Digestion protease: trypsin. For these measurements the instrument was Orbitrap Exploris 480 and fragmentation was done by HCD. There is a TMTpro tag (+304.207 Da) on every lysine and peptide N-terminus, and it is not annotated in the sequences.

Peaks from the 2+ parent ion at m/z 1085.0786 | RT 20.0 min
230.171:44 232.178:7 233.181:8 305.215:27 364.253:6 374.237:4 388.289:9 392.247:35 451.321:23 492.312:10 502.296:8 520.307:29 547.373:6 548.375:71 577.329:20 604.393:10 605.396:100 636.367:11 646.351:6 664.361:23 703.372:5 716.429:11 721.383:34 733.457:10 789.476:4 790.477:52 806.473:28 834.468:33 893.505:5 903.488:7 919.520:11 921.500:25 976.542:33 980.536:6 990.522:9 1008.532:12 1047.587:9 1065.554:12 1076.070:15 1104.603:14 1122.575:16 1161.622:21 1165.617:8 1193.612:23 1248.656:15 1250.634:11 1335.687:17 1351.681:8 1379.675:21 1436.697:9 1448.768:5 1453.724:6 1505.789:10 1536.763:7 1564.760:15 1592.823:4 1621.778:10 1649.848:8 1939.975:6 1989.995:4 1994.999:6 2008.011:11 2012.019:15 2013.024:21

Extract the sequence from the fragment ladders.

Neutral mass 2168.143 Da (precursor m/z 1085.0786, 2+).

y ladder, starting at 19.018 for water plus a proton, read from the C-terminus:
y1 451.321: +432.303 = K(+304.21)
y2 548.375: +97.054 = P
y3 605.396: +57.021 = G
y4 733.457: +128.061 = Q
y5 790.477: +57.020 = G
y6 919.520: +129.043 = E
y7 976.542: +57.022 = G
y8 1047.587: +71.045 = A
y9 1104.603: +57.016 = G
y10 1161.622: +57.019 = G
y11 1248.656: +87.034 = S
y12 1335.687: +87.031 = S
y13 1448.768: +113.081 = L/I
y14 1505.789: +57.021 = G
y15 1592.823: +87.034 = S
y16 1649.848: +57.025 = G
End of the y ladder to MH+: 519.30 = a gap that fits N + T, or Q + S, after taking off the terminal +304.21 (order open)

The b ladder begins at 1.007 (a proton) and is read from the N-terminus:
b1 392.247: +391.240 = S with the terminal +304.21
b2 520.307: +128.060 = Q
b3 577.329: +57.022 = G
b4 664.361: +87.032 = S
b5 721.383: +57.022 = G
b6 834.468: +113.085 = L/I
b7 921.500: +87.032 = S
b8 1008.532: +87.032 = S
b9 1065.554: +57.022 = G
b10 1122.575: +57.021 = G
b11 1193.612: +71.037 = A
b12 1250.634: +57.022 = G
b13 1379.675: +129.041 = E
b14 1436.697: +57.022 = G
b15 1564.760: +128.063 = Q
b16 1621.778: +57.018 = G
Spacing between the final b ion and MH+ minus water: 529.36 = a gap that fits K(+304.21) + P (order open)

The matching peptide is SQGSGLSSGGAGEGQGPK; 2168.132 Da is its calculated mass. Note that the steps do not separate L from I.

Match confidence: 0.99
Identified fragments:
y(1): 451.321
y(2): 548.375
y(3): 605.396
y(4): 733.457
y(5): 790.477
y(6): 919.520
y(7): 976.542
y(8): 1047.587
y(9): 1104.603
y(10): 1161.622
y(11): 1248.656
y(12): 1335.687
y(13): 1448.768
y(14): 1505.789
y(15): 1592.823
y(16): 1649.848
b(1): 392.247
b(2): 520.307
b(3): 577.329
b(4): 664.361
b(5): 721.383
b(6): 834.468
b(7): 921.500
b(8): 1008.532
b(9): 1065.554
b(10): 1122.575
b(11): 1193.612
b(12): 1250.634
b(13): 1379.675
b(14): 1436.697
b(15): 1564.760
b(16): 1621.778
y(4)-NH3: 716.429
b(2)-H2O: 502.296
b(4)-H2O: 646.351
b(5)-H2O: 703.372
b(7)-H2O: 903.488
b(8)-H2O: 990.522
a(1): 364.253
a(2): 492.312
a(4): 636.367
a(6): 806.473
a(7): 893.505
a(8): 980.536
a(11): 1165.617
a(13): 1351.681
a(15): 1536.763
parent-H2O^2+: 1076.070
tag ion: 305.215